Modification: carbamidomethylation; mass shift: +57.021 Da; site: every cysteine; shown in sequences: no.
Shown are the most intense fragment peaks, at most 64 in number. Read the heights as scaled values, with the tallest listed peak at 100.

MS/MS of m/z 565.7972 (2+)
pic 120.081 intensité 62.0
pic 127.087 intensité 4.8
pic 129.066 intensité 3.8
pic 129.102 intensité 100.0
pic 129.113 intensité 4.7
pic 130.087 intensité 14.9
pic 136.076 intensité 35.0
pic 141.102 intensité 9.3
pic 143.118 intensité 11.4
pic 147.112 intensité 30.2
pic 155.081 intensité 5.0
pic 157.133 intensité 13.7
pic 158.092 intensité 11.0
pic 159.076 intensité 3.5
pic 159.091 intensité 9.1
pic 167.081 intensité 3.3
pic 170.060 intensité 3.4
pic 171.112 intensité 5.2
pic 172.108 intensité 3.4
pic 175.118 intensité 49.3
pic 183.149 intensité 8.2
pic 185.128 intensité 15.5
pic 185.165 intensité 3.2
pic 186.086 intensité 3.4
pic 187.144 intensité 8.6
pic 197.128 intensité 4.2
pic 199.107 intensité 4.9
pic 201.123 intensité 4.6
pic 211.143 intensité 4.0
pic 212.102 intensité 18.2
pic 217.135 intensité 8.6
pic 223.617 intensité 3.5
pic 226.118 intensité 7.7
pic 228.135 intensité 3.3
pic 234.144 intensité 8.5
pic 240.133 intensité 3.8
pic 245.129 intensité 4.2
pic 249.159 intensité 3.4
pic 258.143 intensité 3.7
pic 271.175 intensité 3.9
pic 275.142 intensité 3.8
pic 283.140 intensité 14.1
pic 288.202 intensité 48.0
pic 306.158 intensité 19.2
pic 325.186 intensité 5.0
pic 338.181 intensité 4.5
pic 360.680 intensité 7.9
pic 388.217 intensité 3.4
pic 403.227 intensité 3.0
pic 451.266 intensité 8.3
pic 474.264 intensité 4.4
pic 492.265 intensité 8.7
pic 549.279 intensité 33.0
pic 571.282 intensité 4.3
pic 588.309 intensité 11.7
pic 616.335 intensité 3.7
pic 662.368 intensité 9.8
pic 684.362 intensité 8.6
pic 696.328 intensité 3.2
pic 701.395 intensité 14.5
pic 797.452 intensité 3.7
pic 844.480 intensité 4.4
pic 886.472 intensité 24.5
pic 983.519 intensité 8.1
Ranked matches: {"FPGQLNADLR": "very high"}
Elemental formula: C50H79N15O15
Precursor error: -7.2 ppm
Share of listed intensity explained: 38%
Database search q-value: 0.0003
Order not shown by the fragments: G3-Q4
Peak assignments:
- immonium F, 120.08
- immonium R, 129.11
- y1-NH3, 158.09
- y1, 175.12
- a2, 217.14
- b2, 245.13
- y2-NH3, 271.18
- int. PGQ, 283.14
- y2, 288.20
- y3, 403.23
- y4, 474.26
- y9++, 492.27
- y5-NH3, 571.28
- y5, 588.31
- y6-NH3, 684.36
- y6, 701.40
- y8, 886.47
- y9, 983.52

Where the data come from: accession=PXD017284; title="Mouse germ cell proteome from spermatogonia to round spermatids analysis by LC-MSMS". This one is from Mus musculus. Experimental condition: material: male germ cells; fraction: fraction 3. Peptides were generated by digestion with trypsin. Acquired on Q Exactive HF with HCD.